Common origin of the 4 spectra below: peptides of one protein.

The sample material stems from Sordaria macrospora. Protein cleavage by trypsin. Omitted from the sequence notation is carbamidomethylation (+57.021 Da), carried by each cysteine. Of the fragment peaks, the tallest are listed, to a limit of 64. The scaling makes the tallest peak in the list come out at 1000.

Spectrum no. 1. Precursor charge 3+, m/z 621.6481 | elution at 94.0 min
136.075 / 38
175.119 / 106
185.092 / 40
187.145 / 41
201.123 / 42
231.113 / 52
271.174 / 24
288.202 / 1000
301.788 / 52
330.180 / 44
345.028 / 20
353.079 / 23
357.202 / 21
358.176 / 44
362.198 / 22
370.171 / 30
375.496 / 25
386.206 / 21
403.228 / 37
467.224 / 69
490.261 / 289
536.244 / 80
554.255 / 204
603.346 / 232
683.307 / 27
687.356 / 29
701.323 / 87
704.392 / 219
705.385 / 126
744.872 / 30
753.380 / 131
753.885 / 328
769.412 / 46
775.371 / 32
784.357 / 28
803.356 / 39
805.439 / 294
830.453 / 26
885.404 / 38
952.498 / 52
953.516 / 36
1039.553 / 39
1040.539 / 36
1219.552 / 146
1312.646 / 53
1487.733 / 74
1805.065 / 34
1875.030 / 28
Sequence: (pyro)-QFVPPSGQSFTTLSDLR
Confidence: 99%
Peaks accounted for: 175.119: y1; 288.202: y2; 403.228: y3; 490.261: y4; 603.346: y5; 704.392: y6; 805.439: y7; 753.380: y14++; 358.176: b3; 271.174: y2-NH3; 386.206: y3-NH3; 1487.733: y14-H2O; 744.872: y14-NH3++; 231.113: a2; 330.180: a3; 185.092: PS internal; 201.123: LS internal; 370.171: PSGQ internal; 467.224: PPSGQ internal; 554.255: PPSGQS internal

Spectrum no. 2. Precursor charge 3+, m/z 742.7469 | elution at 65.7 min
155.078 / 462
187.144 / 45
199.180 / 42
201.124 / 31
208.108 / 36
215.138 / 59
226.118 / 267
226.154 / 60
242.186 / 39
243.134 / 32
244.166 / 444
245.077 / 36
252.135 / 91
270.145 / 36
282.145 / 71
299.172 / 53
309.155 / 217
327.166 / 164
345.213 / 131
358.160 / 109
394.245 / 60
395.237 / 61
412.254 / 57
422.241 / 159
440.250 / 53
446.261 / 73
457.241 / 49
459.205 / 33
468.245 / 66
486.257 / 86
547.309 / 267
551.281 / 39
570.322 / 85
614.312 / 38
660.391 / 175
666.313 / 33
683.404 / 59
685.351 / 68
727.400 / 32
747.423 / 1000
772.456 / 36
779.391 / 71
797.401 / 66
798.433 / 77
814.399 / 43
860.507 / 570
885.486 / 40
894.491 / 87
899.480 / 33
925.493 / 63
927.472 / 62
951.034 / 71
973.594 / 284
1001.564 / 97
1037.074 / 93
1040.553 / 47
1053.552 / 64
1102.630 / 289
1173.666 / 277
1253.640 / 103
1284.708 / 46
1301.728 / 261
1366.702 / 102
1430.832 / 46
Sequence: GPATIEDLKQAELISITTTPK
Confidence: 99%
Peaks accounted for: 244.166: y2; 345.213: y3; 446.261: y4; 547.309: y5; 660.391: y6; 747.423: y7; 860.507: y8; 973.594: y9; 1102.630: y10; 1173.666: y11; 1301.728: y12; 226.118: b3; 327.166: b4; 440.250: b5; 797.401: b8; 925.493: b9; 1053.552: b10; 1253.640: b12; 1366.702: b13; 1040.553: b20++; 226.154: y2-H2O; 1284.708: y12-NH3; 885.486: y16-NH3++; 208.108: b3-H2O; 309.155: b4-H2O; 422.241: b5-H2O; 551.281: b6-H2O; 666.313: b7-H2O; 779.391: b8-H2O; 299.172: a4; 412.254: a5; 187.144: TI-CO internal; 201.124: IS internal; 215.138: TI internal; 242.186: LK internal; 243.134: IE internal; 245.077: ED internal; 252.135: PAT-H2O internal; 270.145: PAT internal; 358.160: IED internal; 457.241: KQAE internal; 459.205: TIED internal; 486.257: EDLK internal

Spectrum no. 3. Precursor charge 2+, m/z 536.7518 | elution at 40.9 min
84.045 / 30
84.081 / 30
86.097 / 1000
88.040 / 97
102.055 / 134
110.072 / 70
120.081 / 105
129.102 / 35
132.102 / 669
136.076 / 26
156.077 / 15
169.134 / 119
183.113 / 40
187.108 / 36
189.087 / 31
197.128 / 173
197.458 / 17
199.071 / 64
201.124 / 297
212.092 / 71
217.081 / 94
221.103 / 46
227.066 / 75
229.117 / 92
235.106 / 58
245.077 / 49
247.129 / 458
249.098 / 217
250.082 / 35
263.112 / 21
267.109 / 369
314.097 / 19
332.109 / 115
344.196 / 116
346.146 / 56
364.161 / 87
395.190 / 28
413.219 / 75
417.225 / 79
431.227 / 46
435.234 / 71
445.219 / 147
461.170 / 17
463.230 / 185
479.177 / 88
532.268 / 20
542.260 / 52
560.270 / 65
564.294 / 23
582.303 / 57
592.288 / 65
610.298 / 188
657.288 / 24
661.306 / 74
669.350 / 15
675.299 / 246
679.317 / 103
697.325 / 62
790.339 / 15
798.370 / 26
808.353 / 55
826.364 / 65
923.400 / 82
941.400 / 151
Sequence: EHPVFSEDI
Confidence: 99%
Peaks accounted for: 132.102: y1; 247.129: y2; 267.109: b2; 364.161: b3; 463.230: b4; 610.298: b5; 697.325: b6; 826.364: b7; 941.400: b8; 229.117: y2-H2O; 249.098: b2-H2O; 445.219: b4-H2O; 592.288: b5-H2O; 679.317: b6-H2O; 102.055: a1; 435.234: a4; 582.303: a5; 169.134: PV-CO internal; 189.087: SE-CO internal; 197.128: PV internal; 199.071: SE-H2O internal; 217.081: SE internal; 227.066: ED-H2O internal; 235.106: FS internal; 245.077: ED internal; 314.097: SED-H2O internal; 332.109: SED internal; 344.196: PVF internal; 431.227: PVFS internal; 479.177: FSED internal; 560.270: PVFSE internal; 675.299: PVFSED internal; 84.045: immonium E-H2O; 86.097: immonium L/I; 88.040: immonium D; 110.072: immonium H; 120.081: immonium F

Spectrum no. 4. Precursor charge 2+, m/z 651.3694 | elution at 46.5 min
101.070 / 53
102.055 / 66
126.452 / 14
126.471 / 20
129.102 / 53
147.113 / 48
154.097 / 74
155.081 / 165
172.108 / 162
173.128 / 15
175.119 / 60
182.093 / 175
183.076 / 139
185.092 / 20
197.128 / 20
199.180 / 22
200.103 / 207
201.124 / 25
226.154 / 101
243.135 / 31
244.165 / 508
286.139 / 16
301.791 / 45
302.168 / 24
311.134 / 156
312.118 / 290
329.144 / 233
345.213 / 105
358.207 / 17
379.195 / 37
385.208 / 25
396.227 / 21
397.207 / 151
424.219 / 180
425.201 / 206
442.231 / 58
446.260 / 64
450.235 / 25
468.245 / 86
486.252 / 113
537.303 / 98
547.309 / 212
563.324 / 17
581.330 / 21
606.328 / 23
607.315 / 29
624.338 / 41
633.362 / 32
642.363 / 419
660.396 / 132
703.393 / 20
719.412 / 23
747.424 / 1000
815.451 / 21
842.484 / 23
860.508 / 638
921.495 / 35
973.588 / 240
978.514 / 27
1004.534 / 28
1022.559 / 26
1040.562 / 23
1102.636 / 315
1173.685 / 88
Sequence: QAELISITTTPK
Confidence: 99%
Peaks accounted for: 147.113: y1; 244.165: y2; 345.213: y3; 446.260: y4; 547.309: y5; 660.396: y6; 747.424: y7; 860.508: y8; 973.588: y9; 1102.636: y10; 200.103: b2; 329.144: b3; 442.231: b4; 129.102: y1-H2O; 226.154: y2-H2O; 182.093: b2-H2O; 183.076: b2-NH3; 311.134: b3-H2O; 312.118: b3-NH3; 424.219: b4-H2O; 425.201: b4-NH3; 537.303: b5-H2O; 624.338: b6-H2O; 1040.562: b10-H2O; 101.070: a1; 172.108: a2; 642.363: parent-H2O++; 173.128: IS-CO internal; 201.124: IS internal; 243.135: EL internal; 302.168: SIT internal; 102.055: immonium E

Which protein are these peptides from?
Metallo-beta-lactamase domain-containing protein (SMACR_05009, A0A8S9A6B3).

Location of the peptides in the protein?
QFVPPSGQSFTTLSDLR (34-50), GPATIEDLKQAELISITTTPK (93-113), QAELISITTTPK (102-113), EHPVFSEDI (340-348).

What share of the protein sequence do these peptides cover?
That is 47 of 348 residues, so 14%.